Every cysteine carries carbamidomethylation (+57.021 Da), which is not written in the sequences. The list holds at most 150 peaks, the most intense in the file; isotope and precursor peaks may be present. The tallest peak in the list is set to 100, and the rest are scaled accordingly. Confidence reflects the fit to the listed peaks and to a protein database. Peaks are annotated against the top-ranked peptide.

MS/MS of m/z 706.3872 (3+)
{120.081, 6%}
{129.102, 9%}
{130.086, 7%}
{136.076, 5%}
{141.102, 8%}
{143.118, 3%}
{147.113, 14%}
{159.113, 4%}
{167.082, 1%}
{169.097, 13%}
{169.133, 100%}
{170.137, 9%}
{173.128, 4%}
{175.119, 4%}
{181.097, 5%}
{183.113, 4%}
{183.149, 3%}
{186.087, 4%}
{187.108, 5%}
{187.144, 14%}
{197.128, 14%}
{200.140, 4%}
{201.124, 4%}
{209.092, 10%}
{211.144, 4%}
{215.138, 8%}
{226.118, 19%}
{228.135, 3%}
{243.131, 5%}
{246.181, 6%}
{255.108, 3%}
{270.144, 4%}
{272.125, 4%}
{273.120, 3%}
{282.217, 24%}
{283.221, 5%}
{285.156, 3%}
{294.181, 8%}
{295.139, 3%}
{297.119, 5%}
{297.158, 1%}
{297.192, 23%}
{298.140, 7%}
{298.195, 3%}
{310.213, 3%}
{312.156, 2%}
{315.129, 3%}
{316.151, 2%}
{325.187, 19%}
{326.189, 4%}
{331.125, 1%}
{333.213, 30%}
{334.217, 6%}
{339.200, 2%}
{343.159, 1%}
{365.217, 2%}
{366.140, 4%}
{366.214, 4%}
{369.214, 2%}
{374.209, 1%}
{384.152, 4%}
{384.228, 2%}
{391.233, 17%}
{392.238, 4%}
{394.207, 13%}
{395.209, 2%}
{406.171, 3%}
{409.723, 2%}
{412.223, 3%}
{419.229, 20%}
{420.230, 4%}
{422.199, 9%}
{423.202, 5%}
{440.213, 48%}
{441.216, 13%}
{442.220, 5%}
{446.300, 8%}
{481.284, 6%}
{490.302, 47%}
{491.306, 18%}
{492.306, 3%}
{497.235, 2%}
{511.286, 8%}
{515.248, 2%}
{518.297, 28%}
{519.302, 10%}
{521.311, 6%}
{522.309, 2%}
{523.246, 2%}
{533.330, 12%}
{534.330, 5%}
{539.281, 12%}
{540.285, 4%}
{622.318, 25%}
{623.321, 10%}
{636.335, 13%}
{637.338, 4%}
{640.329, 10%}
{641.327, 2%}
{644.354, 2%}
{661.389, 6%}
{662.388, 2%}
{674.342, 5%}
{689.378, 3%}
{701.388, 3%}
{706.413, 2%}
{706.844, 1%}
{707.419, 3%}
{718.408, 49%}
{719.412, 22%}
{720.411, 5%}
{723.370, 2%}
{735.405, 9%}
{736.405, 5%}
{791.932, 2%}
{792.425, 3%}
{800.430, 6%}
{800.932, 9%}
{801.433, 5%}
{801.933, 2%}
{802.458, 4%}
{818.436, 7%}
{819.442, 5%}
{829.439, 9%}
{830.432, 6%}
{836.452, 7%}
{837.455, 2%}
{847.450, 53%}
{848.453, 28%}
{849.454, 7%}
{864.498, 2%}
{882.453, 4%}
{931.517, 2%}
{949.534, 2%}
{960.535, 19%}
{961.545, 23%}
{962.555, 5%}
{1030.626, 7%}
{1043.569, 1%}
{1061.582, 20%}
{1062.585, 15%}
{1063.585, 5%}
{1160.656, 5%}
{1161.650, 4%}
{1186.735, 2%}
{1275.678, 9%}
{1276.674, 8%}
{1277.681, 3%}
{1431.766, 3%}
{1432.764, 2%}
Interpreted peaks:
129.102,y1-H2O
130.086,y1-NH3
147.113,y1
181.097,a2
209.092,b2
215.138,y4-NH3(2+)
226.118,int. PAG
228.135,int. AGV
246.181,y2
255.108,int. GQS-H2O
272.125,int. GVD
273.120,int. GQS
294.181,a3
297.119,int. EGQ-H2O
298.140,int. DVT-H2O
310.213,int. IPV
315.129,int. EGQ
316.151,int. DVT
325.187,int. VPAG
326.189,int. VPAG+i
333.213,y3
334.217,y3+i
343.159,int. AGVD
365.217,int. PVPA
391.233,a4
392.238,a4+i
419.229,b4
420.230,b4+i
440.213,int. PAGVD
441.216,int. PAGVD+i
442.220,int. PAGVD+2i
446.300,y4
490.302,a5
491.306,a5+i
492.306,a5+2i
518.297,b5
519.302,b5+i
521.311,int. PVPAGV
522.309,int. PVPAGV+i
533.330,y5
534.330,y5+i
539.281,int. PAGVDV
540.285,int. PAGVDV+i
661.389,y6
662.388,y6+i
701.388,y7-NH3
718.408,y7
719.412,y7+i
720.411,y7+2i
800.430,y16(2+)
800.932,y16(2+)+i
801.433,y16(2+)+2i
801.933,y16(2+)+3i
829.439,y8-H2O
830.432,y8-NH3
847.450,y8
848.453,y8+i
849.454,y8+2i
960.535,y9
961.545,y9+i
962.555,y9+2i
1043.569,y10-H2O
1061.582,y10
1062.585,y10+i
1063.585,y10+2i
1160.656,y11
1161.650,y11+i
1275.678,y12
1276.674,y12+i
1277.681,y12+2i
1431.766,y14
1432.764,y14+i
Top candidate: (-17.03)-QPIPVPAGVDVTIEGQSISVK
Match probability: 99%
Elemental formula: C95H157N23O31
Calculated monoisotopic mass: 2116.1416 Da
Precursor error: -0.9 ppm
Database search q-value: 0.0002
Taxon: Mycobacterium tuberculosis
Order taken from the database: Q1-P2, I3-P4, P6-A7, G8-V9

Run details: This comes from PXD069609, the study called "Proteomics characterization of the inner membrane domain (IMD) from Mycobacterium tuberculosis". Source species: Mycobacterium tuberculosis TBR27. Membrane fractions pelleted, SDS-PAGE short run, in-gel trypsin digestion; nanoLC on C18 column, 150 min gradient, Q Exactive DDA, HCD. The sample: material: inner membrane domain fraction; medium: Middlebrook 7H9 with OADC. Digest: trypsin. Analysis was carried out on Q Exactive.